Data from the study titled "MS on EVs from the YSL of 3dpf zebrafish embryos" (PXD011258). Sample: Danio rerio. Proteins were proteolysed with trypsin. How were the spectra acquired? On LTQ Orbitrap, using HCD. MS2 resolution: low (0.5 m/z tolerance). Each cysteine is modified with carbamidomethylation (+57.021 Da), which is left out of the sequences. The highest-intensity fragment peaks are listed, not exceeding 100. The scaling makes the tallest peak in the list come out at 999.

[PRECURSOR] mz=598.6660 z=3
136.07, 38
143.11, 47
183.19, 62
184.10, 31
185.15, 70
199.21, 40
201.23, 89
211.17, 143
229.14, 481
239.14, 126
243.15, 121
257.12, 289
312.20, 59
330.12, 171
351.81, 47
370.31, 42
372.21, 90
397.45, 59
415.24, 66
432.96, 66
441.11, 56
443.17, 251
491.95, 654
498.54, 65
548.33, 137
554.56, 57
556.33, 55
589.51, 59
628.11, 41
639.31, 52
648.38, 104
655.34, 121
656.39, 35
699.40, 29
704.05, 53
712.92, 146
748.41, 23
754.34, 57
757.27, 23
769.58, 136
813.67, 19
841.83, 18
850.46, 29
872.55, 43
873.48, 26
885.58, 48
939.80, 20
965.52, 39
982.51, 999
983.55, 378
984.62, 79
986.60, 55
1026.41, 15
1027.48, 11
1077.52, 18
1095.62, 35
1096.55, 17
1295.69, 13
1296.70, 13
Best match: (+42.01)-TIIEEAIPMVTGPKPR, 0.85
Modified residues: acetylation on the N-terminus | Elemental formula: C80H136N20O24S | Calculated mass: 1792.9757 Da | Precursor mass error: +0.3 ppm | Backbone bonds with an ion: 9 of 15 | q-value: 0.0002 | Measured neutral mass: 1792.976 Da
Peak labels: y6 = 655.34, y7 = 754.34, y8 = 885.58, y8^2 = 443.17, y9 = 982.51, y9^2 = 491.95, y10 = 1095.62, y10^2 = 548.33, y12 = 1295.69, y12^2 = 648.38, y13^2 = 712.92, y14^2 = 769.58, b2 = 257.12, b3 = 370.31, b5 = 628.11, b6 = 699.40, y9-NH3 = 965.52, y12-H2O^2 = 639.31, b2-H2O = 239.14, a2 = 229.14, y6 iso1 = 656.39, y9 iso1 = 983.55, y10 iso1 = 1096.55